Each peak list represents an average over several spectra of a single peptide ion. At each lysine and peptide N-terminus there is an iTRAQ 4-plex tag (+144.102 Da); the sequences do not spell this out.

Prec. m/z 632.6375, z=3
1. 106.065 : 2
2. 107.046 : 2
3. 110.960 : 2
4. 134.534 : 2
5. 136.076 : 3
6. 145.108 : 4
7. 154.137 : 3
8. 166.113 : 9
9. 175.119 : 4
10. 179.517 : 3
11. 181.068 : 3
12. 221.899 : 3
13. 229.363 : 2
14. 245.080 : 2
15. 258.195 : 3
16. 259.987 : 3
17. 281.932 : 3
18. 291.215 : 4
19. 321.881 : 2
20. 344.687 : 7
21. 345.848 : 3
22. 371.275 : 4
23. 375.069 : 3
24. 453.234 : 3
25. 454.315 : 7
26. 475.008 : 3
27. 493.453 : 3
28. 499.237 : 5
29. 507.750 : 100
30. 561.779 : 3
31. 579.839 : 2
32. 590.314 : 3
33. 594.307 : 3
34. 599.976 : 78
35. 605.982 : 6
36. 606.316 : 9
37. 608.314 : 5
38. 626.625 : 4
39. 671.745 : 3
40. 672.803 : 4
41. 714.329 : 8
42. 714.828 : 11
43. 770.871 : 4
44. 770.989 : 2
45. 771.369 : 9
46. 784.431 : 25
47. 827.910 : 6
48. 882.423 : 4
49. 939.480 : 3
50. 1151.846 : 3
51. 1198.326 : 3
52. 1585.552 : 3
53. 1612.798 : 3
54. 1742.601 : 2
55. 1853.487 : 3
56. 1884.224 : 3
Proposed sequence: ILT[Phospho]NTDPNDEVERR, probability 95%; else ILTNT[Phospho]DPNDEVERR, probability 5%
Too few site-determining ions to place the modification firmly.
Molecular formula: C72[13C]3H127N23[15N]O31P
Explained intensity: 69%
Cleavages seen: 7 of 13
Protein match: Glycophorin-binding protein 130 (GBP130, Q8I6U8)
What each peak is (top candidate): 175.119 is y1 | 166.113 is y2 2+ | 344.687 is y5 2+ | 507.750 is y8 2+ | 672.803 is y11 2+ | 258.195 is b1 | 371.275 is b2 | 882.423 is b6 | 499.237 is y8-NH3 2+ | 714.329 is y12-H3PO4 2+ | 770.871 is y13-H3PO4 2+ | 454.315 is b3-H3PO4 | 784.431 is b6-H3PO4 | 599.976 is prec-H3PO4 3+ | 626.625 is prec-H2O 3+ | 245.080 is int DE | 145.108 is cleaved tag | 714.828 is y12-H3PO4 2+ M+1

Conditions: Species: Plasmodium falciparum. Fragmentation was done with HCD.